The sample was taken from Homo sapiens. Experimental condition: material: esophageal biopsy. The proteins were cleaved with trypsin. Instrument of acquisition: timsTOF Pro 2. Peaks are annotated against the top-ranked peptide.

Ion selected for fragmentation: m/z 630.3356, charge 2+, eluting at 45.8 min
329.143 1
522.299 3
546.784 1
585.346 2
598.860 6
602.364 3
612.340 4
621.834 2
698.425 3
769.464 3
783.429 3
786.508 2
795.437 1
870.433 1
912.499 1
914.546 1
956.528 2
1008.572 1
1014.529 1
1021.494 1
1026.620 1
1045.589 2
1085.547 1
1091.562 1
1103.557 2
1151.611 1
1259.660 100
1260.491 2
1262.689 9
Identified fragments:
602.36 → y5
786.51 → y7 +AL
522.30 → y10 2+ +AGE
1085.55 → b11
585.35 → y5-NH3
698.43 → y6-NH3
769.46 → y7-NH3
621.83 → parent-NH3 2+
Match: SEAGEALSALRR
Confidence: strong
Modifications: none
Mass error: -5.0 ppm
Intensity explained: 11%
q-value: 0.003
Protein match: BICD family-like cargo adapter 2 (BICDL2, A1A5D9)
Position in protein: 260-271
Protein's organism: Homo sapiens
Observed mass: 1258.657 Da
Residues the ladder does not order: S1-E2, A3-E5, A6-L7, S8-R11